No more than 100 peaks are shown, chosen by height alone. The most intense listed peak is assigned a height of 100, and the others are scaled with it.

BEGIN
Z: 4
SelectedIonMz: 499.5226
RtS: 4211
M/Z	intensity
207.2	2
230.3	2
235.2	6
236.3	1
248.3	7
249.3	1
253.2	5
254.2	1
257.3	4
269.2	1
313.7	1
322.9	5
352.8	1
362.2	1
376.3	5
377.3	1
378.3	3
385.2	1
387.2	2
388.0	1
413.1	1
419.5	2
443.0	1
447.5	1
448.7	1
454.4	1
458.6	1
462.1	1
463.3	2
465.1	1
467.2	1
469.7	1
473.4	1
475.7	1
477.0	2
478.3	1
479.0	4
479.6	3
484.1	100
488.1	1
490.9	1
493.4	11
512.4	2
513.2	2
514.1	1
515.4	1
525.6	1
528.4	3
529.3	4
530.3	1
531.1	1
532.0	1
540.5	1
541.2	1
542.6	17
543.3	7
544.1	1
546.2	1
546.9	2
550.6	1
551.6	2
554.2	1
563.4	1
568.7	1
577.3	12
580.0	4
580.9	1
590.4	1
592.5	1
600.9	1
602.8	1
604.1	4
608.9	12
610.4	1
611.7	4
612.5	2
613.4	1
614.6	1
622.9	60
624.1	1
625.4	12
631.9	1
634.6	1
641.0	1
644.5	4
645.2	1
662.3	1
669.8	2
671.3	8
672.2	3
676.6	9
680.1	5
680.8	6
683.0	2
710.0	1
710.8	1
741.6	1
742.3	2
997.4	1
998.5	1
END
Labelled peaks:
* 376.3 = y1 +K[TMT6plex]
* 513.2 = y2 +H
* 257.3 = y2(2+)
* 644.5 = y3 +M
* 322.9 = y3(2+)
* 387.2 = y4(2+) +E
* 622.9 = y6(2+) +K[TMT6plex]D
* 680.1 = y7(2+) +L
* 611.7 = b6(2+)
* 676.6 = b7(2+) +E
* 671.3 = y7-H2O(2+) or y7-NH3(2+)
Assignment: [TMT6plex]-M[Oxidation]MELK[TMT6plex]DEMHK[TMT6plex] - 80%; alternatively [TMT6plex]-MM[Oxidation]ELK[TMT6plex]DEMHK[TMT6plex] - 15%
Localization is not certain.
Organism: Paratrimastix pyriformis

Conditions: The material is from Paratrimastix pyriformis. Sample conditions: material: cells; tmt channels: differential centrifugation subcellular fractions (LOPIT). Protease for the digest: trypsin. Acquisition: CID on Orbitrap Fusion. Fragment masses are of low resolution, good to about 0.5 m/z.